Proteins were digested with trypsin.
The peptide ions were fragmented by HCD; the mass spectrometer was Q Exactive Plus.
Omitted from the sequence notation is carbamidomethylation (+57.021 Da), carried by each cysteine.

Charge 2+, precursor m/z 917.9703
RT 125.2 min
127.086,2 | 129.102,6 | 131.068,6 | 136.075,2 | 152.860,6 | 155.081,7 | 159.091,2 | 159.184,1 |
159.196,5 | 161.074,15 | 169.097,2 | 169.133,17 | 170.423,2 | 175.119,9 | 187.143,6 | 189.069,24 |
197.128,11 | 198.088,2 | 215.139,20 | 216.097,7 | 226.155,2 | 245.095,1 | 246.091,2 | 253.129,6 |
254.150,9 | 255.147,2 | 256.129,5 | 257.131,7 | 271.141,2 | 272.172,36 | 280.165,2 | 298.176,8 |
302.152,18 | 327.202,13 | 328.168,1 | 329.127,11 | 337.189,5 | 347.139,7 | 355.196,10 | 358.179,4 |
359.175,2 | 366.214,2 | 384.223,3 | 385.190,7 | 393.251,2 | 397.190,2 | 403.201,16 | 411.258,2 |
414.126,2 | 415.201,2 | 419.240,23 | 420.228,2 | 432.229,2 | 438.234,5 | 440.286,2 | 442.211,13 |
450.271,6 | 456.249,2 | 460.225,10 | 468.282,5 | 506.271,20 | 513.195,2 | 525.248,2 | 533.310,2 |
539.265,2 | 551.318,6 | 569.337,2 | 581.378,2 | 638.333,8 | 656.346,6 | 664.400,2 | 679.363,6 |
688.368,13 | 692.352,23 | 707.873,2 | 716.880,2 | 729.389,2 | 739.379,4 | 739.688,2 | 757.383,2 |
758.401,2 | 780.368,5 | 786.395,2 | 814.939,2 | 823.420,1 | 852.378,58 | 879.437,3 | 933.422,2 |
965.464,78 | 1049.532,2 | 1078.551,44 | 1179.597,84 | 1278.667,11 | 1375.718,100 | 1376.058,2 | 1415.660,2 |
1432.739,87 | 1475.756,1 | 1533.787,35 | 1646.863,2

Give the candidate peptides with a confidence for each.
GMLTGPVTILCWSFPR
Confidence: 99%

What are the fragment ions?
internal-GP-CO 127.086
internal-GP 155.081
immonium W 159.091
a(2) 161.074
internal-PV-CO 169.133
y(1) 175.119
internal-LT-CO 187.143
b(2) 189.069
internal-PV 197.128
internal-LT 215.139
internal-GPV 254.150
y(2)-NH3 255.147
internal-TGP 256.129
y(2) 272.172
internal-PVT-H2O 280.165
internal-PVT 298.176
b(3) 302.152
internal-TGPV 355.196
b(4)-H2O 385.190
b(4) 403.201
internal-PVTI 411.258
y(3) 419.240
a(5) 432.229
b(5)-H2O 442.211
b(5) 460.225
y(4) 506.271
b(6)-H2O 539.265
b(7)-H2O 638.333
b(7) 656.346
y(11)-H2O++ 679.363
y(11)++ 688.368
y(5) 692.352
y(12)-H2O++ 707.873
y(12)++ 716.880
b(8)-H2O 739.379
y(14)-H2O++ 814.939
y(6) 852.378
y(7) 965.464
y(8) 1078.551
y(9) 1179.597
y(10) 1278.667
y(11) 1375.718
y(12) 1432.739
y(13) 1533.787
y(14) 1646.863